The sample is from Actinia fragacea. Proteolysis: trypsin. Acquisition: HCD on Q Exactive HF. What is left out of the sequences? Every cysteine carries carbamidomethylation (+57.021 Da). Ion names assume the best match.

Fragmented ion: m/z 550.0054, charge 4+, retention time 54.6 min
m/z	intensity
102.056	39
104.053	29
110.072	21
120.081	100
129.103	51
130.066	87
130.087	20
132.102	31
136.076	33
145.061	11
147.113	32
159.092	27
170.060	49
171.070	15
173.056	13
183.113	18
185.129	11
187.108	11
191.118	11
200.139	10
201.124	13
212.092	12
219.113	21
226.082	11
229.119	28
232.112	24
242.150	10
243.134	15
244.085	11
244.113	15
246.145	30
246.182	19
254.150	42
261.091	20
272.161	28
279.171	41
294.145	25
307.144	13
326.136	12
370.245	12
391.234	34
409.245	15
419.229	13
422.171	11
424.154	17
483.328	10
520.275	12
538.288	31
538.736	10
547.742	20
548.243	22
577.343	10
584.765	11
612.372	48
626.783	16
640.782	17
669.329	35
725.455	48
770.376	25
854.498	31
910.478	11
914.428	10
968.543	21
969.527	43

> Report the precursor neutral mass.
By the relation M = (m/z − 1.00728) × 4, M is 2195.992 Da.

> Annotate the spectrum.
102.056 imm. E, 104.053 imm. M, 110.072 imm. H, 120.081 imm. F, 129.103 y1-H2O, 130.087 y1-NH3, 136.076 imm. Y, 145.061 a2, 147.113 y1, 159.092 imm. W, 173.056 b2, 246.182 y2, 391.234 y3-H2O, 409.245 y3, 424.154 int MEY, 520.275 y4-H2O, 538.288 y4, 538.736 b10-H2O 2+, 547.742 b10 2+, 548.243 b10 2+ 13C, 640.782 b11 2+, 669.329 y5, 770.376 y6

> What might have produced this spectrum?
DGDDKPIHSEWFTMEYVK 99%

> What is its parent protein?
Uncharacterized protein LOC116290938 (LOC116290938, A0A6P8HMQ5, Actinia tenebrosa), residues 334 to 351; number of other genes with the same peptide: 1.

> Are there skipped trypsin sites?
The peptide contains none.

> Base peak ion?
That's imm. F at m/z 120.081, in other words the immonium ion of phenylalanine.

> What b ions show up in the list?
b2, b10 and b11.